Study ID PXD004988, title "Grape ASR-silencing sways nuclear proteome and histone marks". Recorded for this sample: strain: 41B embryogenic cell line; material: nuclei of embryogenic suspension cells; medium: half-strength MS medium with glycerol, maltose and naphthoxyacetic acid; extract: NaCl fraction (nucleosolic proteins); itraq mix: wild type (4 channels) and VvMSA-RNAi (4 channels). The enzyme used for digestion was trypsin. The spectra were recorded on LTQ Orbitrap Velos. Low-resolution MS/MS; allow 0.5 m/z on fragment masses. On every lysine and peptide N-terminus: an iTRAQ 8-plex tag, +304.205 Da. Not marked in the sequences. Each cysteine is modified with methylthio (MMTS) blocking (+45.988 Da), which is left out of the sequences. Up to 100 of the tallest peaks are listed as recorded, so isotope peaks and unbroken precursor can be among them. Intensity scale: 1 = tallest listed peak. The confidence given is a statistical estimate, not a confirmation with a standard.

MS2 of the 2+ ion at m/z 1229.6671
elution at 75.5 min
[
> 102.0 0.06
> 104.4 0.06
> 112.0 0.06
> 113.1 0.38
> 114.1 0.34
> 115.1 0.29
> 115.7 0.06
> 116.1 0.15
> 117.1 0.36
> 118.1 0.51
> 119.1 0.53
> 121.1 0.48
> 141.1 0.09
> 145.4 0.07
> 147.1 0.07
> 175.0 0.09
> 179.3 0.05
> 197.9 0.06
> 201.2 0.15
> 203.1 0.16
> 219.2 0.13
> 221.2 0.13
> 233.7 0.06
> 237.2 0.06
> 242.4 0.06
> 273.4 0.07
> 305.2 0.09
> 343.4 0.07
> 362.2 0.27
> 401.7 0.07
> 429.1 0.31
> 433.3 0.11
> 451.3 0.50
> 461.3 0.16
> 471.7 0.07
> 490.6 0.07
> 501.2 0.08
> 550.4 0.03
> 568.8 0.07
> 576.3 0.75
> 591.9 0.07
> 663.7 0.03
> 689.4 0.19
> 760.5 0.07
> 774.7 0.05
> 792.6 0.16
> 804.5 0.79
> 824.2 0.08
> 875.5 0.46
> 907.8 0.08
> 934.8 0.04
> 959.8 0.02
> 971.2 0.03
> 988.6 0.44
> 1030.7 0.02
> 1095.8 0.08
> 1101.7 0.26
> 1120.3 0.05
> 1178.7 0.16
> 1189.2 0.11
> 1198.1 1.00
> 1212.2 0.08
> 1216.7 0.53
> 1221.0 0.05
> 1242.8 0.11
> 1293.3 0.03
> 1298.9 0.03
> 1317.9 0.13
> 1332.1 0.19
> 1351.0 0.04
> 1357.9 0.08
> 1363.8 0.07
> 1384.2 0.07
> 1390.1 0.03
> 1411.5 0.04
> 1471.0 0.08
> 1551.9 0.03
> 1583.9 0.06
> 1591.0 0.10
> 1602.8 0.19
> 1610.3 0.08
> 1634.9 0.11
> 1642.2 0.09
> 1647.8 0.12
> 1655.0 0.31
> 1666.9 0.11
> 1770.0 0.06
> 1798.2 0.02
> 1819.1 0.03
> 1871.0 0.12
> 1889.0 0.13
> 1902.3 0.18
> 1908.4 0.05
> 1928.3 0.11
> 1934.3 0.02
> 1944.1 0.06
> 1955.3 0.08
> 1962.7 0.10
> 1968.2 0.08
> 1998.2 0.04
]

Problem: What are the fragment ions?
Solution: 362.2 b1, 433.3 a2 or y1-H2O, 451.3 y1, 461.3 b2, 550.4 y2, 576.3 b3, 663.7 y3, 689.4 b4, 774.7 y4-H2O, 792.6 y4 or y11++, 804.5 b5, 875.5 b6, 988.6 b7, 1095.8 y7, 1101.7 b8, 1216.7 b9, 1242.8 y8, 1357.9 y9, 1363.8 b10, 1551.9 b12, 1583.9 y11, 1655.0 y12, 1666.9 b13, 1770.0 y13, 1998.2 y15

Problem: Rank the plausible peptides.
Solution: GVDLDALLDM[Oxidation]STDELVK
Confidence in the match: 0.99

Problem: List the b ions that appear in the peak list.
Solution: b1, b2, b3, b4, b5, b6, b7, b8, b9, b10, b12 and b13.